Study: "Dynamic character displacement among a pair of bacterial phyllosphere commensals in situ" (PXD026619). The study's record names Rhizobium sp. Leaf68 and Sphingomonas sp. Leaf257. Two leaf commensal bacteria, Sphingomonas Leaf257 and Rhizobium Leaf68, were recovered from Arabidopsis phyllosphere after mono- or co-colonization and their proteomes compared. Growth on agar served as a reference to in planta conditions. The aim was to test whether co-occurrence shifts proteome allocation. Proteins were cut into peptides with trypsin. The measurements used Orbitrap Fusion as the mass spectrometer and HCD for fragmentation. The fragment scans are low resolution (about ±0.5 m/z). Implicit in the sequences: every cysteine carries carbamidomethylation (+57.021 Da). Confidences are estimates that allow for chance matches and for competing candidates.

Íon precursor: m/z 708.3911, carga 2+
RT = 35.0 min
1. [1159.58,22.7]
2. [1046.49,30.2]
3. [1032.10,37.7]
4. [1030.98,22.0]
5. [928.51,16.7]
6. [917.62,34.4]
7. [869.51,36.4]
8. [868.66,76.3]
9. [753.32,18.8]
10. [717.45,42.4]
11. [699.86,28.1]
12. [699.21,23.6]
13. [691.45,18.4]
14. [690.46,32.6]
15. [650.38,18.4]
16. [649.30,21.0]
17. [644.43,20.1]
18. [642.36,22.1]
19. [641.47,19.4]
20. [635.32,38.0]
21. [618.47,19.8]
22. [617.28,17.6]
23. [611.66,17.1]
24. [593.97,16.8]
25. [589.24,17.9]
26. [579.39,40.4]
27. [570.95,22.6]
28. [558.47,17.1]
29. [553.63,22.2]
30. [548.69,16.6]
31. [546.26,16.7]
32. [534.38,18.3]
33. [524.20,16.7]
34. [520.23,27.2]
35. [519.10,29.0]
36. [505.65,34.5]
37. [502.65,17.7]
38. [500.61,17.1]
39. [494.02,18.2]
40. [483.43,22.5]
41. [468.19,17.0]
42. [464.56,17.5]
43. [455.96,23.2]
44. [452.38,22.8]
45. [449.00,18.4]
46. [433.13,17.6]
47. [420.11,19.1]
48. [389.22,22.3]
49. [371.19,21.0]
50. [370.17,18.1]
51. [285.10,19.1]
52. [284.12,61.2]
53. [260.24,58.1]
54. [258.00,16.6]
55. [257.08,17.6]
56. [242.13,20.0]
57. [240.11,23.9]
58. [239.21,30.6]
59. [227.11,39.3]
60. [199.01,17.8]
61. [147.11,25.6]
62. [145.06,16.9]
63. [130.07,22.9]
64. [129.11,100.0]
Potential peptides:
* KQLEEAGATVELK [0.99]
Modifications: none
Error: +0.6 ppm
Share of listed intensity explained: 33%
Neutral mass: 1414.768 Da
Residues whose order the peaks leave open: E5-A6, G7-A8
Explained peaks: y1-H2O 129.11 | y2 260.24 | y7 717.45 | b12++ or y12-H2O++ 635.32 | y9 917.62 | b2-H2O 239.21 | y10 1046.49 | y1 147.11 | y11 1159.58 | y3 389.22 | y6-H2O 642.36 | y3-H2O 371.19 | y12++ 644.43 | y2-H2O 242.13 | b3 370.17 | y5 589.24 | b2 257.08 | b9 928.51